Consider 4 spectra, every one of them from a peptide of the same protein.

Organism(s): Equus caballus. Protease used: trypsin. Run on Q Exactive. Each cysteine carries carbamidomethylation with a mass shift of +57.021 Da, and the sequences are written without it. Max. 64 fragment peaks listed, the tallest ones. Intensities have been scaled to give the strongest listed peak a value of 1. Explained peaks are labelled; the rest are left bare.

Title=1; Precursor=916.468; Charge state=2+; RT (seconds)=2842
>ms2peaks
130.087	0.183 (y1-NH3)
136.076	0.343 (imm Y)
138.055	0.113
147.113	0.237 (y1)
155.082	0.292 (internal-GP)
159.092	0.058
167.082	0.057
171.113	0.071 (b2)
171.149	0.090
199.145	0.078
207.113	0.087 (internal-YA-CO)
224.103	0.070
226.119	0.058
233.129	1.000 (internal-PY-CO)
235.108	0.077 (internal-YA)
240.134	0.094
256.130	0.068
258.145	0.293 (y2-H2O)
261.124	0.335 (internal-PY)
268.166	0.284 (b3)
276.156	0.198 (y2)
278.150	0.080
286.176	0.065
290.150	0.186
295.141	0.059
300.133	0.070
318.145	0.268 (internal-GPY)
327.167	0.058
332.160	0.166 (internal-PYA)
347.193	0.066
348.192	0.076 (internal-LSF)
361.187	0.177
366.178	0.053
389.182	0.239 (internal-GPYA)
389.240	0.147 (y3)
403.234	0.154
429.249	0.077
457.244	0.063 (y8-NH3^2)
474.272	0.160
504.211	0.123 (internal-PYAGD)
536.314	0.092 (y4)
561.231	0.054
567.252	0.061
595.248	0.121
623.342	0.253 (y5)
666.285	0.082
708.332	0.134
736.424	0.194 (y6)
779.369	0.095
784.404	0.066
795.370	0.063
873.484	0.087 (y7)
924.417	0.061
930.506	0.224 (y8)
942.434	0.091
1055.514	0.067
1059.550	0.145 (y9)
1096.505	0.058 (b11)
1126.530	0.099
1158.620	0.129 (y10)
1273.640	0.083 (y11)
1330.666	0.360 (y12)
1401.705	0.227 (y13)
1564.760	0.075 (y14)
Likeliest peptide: LGPYAGDVEGHLSFLEK - firm, 99%

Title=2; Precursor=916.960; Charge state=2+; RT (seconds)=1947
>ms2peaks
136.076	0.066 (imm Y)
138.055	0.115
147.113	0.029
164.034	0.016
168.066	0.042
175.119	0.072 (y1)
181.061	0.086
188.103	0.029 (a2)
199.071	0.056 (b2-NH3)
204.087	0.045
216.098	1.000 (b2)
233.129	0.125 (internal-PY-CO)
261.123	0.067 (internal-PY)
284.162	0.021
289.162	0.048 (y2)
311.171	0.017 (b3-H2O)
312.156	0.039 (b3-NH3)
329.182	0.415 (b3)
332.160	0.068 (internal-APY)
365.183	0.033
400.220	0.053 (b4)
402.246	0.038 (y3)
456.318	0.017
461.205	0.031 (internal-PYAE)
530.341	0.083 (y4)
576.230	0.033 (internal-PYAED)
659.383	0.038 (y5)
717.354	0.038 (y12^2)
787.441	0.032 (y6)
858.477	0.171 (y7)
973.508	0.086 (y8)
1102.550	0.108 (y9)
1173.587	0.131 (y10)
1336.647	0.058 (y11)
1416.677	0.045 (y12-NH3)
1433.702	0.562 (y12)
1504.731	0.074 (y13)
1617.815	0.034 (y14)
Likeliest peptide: SQLAPYAEDAQEKLNR - firm, 99%

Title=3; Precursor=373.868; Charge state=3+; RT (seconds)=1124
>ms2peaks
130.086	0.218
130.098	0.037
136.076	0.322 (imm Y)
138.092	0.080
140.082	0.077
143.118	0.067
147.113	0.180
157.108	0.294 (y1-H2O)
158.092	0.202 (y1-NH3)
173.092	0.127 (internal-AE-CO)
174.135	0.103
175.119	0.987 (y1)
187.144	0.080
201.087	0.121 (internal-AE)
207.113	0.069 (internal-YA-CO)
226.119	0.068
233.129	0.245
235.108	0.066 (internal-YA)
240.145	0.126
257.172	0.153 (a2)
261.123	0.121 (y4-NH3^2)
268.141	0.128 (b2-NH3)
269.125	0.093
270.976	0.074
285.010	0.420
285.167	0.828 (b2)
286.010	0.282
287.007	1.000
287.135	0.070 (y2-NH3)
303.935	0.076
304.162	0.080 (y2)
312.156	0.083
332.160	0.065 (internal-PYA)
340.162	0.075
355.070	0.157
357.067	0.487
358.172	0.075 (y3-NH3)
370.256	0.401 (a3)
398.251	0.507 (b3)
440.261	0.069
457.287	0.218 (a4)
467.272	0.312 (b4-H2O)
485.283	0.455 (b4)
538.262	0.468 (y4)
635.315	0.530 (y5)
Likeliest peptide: RQLSPYAER - firm, 99%

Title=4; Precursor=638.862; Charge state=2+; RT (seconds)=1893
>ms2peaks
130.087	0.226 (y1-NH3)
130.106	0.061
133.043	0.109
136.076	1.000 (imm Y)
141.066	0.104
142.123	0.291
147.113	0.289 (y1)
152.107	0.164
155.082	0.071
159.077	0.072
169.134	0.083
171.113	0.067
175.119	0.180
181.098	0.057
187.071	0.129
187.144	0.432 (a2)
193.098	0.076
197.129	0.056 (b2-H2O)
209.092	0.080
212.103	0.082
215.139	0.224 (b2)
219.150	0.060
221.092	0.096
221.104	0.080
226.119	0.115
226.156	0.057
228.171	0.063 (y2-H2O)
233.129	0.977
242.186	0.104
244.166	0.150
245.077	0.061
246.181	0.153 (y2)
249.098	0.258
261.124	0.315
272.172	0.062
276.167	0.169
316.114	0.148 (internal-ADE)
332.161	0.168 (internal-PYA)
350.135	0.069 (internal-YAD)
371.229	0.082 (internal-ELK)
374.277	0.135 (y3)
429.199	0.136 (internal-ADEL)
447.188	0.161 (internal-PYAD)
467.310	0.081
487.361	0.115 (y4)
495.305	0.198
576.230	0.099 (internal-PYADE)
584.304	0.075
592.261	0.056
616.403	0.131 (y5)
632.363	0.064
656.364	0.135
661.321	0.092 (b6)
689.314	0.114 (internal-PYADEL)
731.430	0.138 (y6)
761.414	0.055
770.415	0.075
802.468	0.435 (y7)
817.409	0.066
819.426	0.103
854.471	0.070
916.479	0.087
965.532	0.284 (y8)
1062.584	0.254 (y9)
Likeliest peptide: LTPYADELKVK - firm, 99%

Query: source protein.
Apolipoprotein A-IV (APOA4, F6RZ27).

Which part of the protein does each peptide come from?
RQLSPYAER (158-166), LTPYADELKVK (204-214), SQLAPYAEDAQEKLNR (224-239), LGPYAGDVEGHLSFLEK (332-348).

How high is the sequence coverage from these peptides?
Coverage = 53/384 residues = 14%.